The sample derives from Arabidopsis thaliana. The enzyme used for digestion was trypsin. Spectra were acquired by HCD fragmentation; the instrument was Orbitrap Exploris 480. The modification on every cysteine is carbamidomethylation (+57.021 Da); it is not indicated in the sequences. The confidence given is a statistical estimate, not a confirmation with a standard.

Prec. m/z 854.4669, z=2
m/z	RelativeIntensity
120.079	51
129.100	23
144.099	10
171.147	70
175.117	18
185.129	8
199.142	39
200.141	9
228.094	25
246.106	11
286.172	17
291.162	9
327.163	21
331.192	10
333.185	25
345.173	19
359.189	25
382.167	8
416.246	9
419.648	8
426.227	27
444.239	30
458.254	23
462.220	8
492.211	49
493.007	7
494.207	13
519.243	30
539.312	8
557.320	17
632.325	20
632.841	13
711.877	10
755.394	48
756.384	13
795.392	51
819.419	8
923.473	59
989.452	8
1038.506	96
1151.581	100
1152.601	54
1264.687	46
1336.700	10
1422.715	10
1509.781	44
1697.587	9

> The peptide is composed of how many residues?
It has 16 residues.

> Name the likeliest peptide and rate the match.
VVSSAIIDKYIGESAR
Certainty: 0.99

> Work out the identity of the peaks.
ion	m/z
y_1	175.117
y_3	333.185
y_4	462.220
y_5	519.243
y_6	632.325
y_7	795.392
y_8	923.473
y_9	1038.506
y_10	1151.581
y_11	1264.687
y_11²⁺	632.841
y_13²⁺	711.877
y_14	1509.781
y_14²⁺	755.394
b_2	199.142
b_3	286.172
b_5	444.239
b_6	557.320
b_5-H2O	426.227
b_6-H2O	539.312
a_2	171.147
a_5	416.246
internal SSA-H2O	228.094
internal SSA	246.106
internal VSSA	345.173
internal SSAI	359.189

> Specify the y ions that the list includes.
y1, y3, y4, y5, y6, y7, y8, y9, y10, y11, y13 and y14.

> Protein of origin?
26S proteasome regulatory subunit 10B homolog A (RPT4A, Q9SEI3), residues 204 to 219 (other genes whose proteins hold it: 4).